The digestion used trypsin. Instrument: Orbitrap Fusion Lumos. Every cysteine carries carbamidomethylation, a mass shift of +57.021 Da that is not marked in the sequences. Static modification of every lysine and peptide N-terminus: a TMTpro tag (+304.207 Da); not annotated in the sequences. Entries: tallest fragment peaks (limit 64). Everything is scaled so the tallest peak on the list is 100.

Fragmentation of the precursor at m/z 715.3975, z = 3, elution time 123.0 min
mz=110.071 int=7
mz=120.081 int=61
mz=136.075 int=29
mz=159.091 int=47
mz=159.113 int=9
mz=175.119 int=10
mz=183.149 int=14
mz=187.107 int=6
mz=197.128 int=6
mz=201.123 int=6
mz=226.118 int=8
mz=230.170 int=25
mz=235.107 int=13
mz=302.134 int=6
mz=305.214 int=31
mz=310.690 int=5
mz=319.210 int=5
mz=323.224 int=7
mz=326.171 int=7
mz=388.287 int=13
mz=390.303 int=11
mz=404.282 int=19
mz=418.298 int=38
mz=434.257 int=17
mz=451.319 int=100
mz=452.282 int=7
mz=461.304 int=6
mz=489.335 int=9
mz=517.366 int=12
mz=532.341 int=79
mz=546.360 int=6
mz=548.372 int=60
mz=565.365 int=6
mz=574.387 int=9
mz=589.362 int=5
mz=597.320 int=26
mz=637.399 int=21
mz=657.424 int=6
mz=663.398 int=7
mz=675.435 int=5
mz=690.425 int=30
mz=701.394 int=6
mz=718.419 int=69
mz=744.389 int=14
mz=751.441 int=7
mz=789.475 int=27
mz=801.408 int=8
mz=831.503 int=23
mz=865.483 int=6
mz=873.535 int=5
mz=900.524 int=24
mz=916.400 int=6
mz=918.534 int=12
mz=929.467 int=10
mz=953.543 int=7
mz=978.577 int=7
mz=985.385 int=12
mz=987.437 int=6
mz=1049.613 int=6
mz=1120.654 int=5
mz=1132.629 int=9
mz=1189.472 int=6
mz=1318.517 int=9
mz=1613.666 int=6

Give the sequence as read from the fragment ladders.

Precursor record: m/z 715.3975 | charge 3+ | neutral mass 2143.171 Da.

Reading from the C-terminal end, the y series starts at water plus a proton (19.018):
y1 451.319: +432.301 = K(+304.21)
y2 637.399: +186.080 = W
y3 751.441: +114.042 = N
y4 865.483: +114.042 = N
Intact peptide (MH+) less the final y ion: 1278.69 = a stretch of undetermined residues

b series, read from the N-terminus, starting from a proton (1.007):
b1 418.298: +417.291 = L/I with the terminal +304.21
b2 532.341: +114.043 = N
b3 718.419: +186.078 = W
b4 831.503: +113.084 = L/I
b5 918.534: +87.031 = S
b7 1132.629: +214.095 = a gap that fits D + V (order open)

Joining the ladders at b 1132.629 and y 865.483: 147.07 = F

Result: LNWLS(214.095 Da)FNNWK, incomplete where a mass is shown. L = Leu or Ile.

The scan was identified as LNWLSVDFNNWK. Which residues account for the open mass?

VD accounts for the 214.095 gap (calc. 214.095).
The peptide's calculated mass is 2143.171 Da.

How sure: near certain, 99%
Annotation: 120.081 is F immonium, 159.091 is W immonium, 159.113 is int SV-CO, 187.107 is int SV, 201.123 is int LS, 302.134 is int SVD, 305.214 is whole tag, 310.690 is y(2)-NH3++, 390.303 is a(1), 418.298 is b(1), 451.319 is y(1), 532.341 is b(2), 637.399 is y(2), 690.425 is a(3), 701.394 is b(3)-NH3, 718.419 is b(3), 751.441 is y(3), 831.503 is b(4), 865.483 is y(4), 900.524 is b(5)-H2O, 918.534 is b(5), 1132.629 is b(7)